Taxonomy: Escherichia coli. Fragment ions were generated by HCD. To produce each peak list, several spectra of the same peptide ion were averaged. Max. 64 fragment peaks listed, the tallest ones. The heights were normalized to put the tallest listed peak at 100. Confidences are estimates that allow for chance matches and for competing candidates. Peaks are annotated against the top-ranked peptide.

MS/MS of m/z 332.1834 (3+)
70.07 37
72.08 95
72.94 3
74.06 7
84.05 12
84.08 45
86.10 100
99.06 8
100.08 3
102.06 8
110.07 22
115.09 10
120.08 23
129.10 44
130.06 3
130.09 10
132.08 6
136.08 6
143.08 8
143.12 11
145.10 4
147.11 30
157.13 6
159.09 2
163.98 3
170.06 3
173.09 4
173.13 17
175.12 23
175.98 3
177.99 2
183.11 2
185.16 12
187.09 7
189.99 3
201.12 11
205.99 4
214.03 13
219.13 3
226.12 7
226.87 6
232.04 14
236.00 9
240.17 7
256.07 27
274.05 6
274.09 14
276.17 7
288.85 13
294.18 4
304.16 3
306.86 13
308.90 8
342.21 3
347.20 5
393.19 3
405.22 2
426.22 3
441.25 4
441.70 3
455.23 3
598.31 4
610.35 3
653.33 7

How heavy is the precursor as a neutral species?
The calculation (m/z − 1.00728) × 3 returns 993.528 Da.

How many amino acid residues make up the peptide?
The peptide is 8 residues long.

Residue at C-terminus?
Residue: lysine (K).

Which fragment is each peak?
y1 +K	147.11
y1(2+)	74.06
y2 +F	294.18
y3 +F	441.25
y5 +PD	653.33
b3 +VKN	342.21
y1-H2O	129.10
y1-NH3	130.09
y2-H2O	276.17
int. KNPD	455.23
immonium P	70.07
immonium V	72.08
immonium K-NH3	84.08
immonium F	120.08

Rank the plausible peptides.
VKNPDFFK 98%

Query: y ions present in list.
y1, y2, y3 and y5.